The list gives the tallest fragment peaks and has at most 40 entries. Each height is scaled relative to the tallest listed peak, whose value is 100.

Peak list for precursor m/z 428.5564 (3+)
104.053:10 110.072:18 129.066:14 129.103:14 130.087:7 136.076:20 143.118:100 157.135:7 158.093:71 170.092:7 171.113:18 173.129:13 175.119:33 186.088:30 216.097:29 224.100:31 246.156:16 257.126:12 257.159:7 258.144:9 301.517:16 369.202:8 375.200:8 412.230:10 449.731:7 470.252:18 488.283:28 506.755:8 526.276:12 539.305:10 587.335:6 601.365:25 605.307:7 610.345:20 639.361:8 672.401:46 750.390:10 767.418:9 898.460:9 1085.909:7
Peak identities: immonium M = 104.053; immonium H = 110.072; y1-H2O+ = 129.103; y1-NH3+ = 130.087; a2+ = 143.118; b2+ = 171.113; y2-NH3+ = 258.144; y3+ = 412.230; y7++ = 449.731; y8++ = 506.755; y4+ = 526.276; y10-NH3++ = 605.307; y5+ = 639.361; y6-NH3+ = 750.390; y6+ = 767.418; y7+ = 898.460
Leading candidate: GLTNMQLNHQK [confident, 99%]
Mods: none | Precursor error: +1.7 ppm | Matched intensity: 35% | Bonds covered: 7 of 10 | From protein: Amino acid adenylation domain-containing protein (OGH68_30815, A0ABY6IFC3) | Precursor neutral mass: 1282.647 Da

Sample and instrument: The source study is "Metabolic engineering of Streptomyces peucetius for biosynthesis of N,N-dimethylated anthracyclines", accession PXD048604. In terms of species, the sample is from Streptomyces peucetius subsp. caesius. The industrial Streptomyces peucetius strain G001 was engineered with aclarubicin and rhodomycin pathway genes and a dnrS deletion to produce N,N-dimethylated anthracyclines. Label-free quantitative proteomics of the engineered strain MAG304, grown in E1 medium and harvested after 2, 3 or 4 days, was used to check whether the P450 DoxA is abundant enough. Digestion protease: trypsin. Tandem mass spectra were obtained on Q Exactive HF by means of HCD fragmentation.